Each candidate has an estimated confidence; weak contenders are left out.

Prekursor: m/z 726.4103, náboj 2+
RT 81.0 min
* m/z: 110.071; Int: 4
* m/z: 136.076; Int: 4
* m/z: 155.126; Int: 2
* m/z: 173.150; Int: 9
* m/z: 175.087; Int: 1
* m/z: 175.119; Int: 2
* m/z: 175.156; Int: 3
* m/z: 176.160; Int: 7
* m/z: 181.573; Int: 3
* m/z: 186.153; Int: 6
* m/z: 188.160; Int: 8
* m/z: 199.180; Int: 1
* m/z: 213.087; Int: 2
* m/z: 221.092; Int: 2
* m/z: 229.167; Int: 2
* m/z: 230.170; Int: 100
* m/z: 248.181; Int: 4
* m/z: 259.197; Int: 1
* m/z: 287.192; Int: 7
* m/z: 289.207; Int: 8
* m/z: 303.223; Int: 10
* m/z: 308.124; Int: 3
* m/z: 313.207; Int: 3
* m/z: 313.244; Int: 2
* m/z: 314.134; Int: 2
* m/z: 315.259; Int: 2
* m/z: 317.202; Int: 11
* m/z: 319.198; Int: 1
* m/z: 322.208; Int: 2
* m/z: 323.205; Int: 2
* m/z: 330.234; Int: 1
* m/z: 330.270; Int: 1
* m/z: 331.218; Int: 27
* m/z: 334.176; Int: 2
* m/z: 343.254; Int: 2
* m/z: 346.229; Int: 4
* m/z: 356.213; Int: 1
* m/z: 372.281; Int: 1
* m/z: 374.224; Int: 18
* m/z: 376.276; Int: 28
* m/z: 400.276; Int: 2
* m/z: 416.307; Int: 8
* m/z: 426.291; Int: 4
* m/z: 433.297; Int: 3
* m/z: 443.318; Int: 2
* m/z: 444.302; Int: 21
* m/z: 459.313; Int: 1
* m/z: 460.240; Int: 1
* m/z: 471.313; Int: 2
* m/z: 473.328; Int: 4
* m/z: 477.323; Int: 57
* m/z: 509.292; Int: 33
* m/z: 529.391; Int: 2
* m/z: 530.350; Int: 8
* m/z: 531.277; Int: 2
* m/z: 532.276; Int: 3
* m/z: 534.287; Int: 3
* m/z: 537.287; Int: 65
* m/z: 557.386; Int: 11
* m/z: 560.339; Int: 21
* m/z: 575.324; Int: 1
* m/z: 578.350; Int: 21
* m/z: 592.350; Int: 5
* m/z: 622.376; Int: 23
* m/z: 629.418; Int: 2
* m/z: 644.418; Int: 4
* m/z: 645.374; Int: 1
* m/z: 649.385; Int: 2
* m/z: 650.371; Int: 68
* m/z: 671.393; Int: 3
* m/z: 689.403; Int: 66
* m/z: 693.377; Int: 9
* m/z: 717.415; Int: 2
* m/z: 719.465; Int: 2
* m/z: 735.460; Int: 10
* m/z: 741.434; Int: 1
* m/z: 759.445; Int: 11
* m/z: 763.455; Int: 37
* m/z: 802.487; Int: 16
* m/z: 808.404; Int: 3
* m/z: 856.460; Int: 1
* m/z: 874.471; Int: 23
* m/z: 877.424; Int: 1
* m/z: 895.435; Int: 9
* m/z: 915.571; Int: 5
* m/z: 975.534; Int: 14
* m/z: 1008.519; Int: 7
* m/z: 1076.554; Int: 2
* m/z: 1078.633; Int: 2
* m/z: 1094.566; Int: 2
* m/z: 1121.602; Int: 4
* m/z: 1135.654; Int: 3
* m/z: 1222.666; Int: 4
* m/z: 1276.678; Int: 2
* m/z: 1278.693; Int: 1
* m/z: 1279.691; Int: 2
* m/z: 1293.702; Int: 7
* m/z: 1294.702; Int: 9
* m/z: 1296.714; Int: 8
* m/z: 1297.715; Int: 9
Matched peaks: 376.276 y1 +K[+229.1629]; 578.350 y2 +W[+15.9949]; 693.377 y3 +D; 808.404 y4 +D; 895.435 y5 +S; 1008.519 y6 +L; 1121.602 y7 +I; 331.218 b1 +[+229.1629]-T; 444.302 b2 +I; 557.386 b3 +L; 644.418 b4 +S; 759.445 b5 +D; 874.471 b6 +D; 1076.554 b7 +W[+15.9949]; 560.339 y2-H2O; 877.424 y5-H2O; 426.291 b2-H2O; 741.434 b5-H2O; 856.460 b6-H2O; 303.223 a1; 416.307 a2; 529.391 a3; 230.170 cleaved tag
Peptide call: [+229.1629]-TILSDDW[+15.9949]K[+229.1629] [strong]
Calculated monoisotopic mass: 1450.8073 Da
Error: -0.9 ppm
Explained intensity: 34%
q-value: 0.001
Protein: Contactin-1 (Cntn1, P12960)
Precursor neutral mass: 1450.806 Da

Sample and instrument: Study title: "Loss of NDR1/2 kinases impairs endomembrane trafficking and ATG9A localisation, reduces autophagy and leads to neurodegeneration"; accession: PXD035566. The biological material was derived from Mus musculus. The protease used was trypsin. Instrument: Orbitrap Eclipse, HCD.